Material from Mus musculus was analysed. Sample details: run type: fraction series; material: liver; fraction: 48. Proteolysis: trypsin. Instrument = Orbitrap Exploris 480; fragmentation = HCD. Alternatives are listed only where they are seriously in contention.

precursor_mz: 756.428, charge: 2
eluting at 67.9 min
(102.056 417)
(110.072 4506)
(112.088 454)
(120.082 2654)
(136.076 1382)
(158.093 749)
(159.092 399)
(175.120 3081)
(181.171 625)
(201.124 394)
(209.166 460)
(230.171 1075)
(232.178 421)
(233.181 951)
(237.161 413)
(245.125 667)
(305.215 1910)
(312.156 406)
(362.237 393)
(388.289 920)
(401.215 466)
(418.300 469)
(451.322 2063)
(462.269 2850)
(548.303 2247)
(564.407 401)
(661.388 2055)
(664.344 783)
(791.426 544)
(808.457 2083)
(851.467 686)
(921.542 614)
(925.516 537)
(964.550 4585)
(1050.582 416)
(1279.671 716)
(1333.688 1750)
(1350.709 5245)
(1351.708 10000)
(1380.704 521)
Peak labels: [(175.120, "y1"), (462.269, "y4"), (851.467, "y7"), (964.550, "y8"), (362.237, "b1"), (548.303, "b3"), (661.388, "b4"), (808.457, "b5"), (921.542, "b6"), (1050.582, "b7"), (158.093, "y1-NH3"), (245.125, "y2-NH3"), (102.056, "E immonium"), (112.088, "R-NH3 immonium"), (120.082, "F immonium"), (305.215, "tag ion")]
Proposed peptide: [+304.2071]-GADIFLESLSR
How sure: 0.99
Share of listed intensity explained: 42%
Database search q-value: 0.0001
From protein: Glycogen [starch] synthase, liver (Gys2, Q8VCB3)
Measured neutral mass: 1510.841 Da
Order not shown by the fragments: A2-D3, S8-S10